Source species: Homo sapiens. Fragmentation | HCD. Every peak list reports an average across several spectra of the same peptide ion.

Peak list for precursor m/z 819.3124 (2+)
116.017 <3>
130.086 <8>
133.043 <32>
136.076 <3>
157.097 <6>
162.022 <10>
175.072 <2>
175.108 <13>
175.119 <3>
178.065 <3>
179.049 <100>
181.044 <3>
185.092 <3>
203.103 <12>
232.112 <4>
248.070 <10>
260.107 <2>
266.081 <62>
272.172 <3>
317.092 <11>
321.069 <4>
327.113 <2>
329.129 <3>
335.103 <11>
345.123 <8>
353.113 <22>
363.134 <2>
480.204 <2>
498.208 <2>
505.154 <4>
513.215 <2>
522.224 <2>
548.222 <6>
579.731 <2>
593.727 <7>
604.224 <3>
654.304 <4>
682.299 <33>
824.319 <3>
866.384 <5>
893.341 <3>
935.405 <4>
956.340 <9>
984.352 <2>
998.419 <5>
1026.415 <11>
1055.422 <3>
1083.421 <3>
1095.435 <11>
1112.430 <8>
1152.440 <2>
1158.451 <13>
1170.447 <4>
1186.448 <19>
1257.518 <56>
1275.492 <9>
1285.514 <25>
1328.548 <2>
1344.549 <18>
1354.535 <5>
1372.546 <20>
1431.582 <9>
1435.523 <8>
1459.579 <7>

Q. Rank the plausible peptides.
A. TTC[+57.0215]YRPSC[+57.0215]C[+57.0215]VSSC[+57.0215]
Probability: 0.99

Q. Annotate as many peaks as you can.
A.
179.049: y1
266.081: y2
1257.518: a10
682.299: b5
133.043: imm. C(cam)
1285.514: b10
353.113: y3
1372.546: b11
1186.448: b9
1344.549: a11
175.108: a2
1158.451: a9
203.103: b2
335.103: y3-H2O
1026.415: b8
248.070: y2-H2O
1431.582: a12
1275.492: y10
1435.523: y11
1112.430: y9
345.123: b3-H2O
593.727: b9++
1459.579: b12
866.384: b7
998.419: a8
1354.535: b11-H2O
654.304: a5
505.154: int. PSC[+57.0215]C[+57.0215]
232.112: int. C[+57.0215]V-CO
321.069: int. C[+57.0215]C[+57.0215]
185.092: b2-H2O
604.224: int. PSC[+57.0215]C[+57.0215]V
136.076: imm. Y
175.072: int. SS
260.107: int. C[+57.0215]V
363.134: b3
480.204: int. C[+57.0215]YR

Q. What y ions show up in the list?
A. y1, y2, y3, y9, y10 and y11.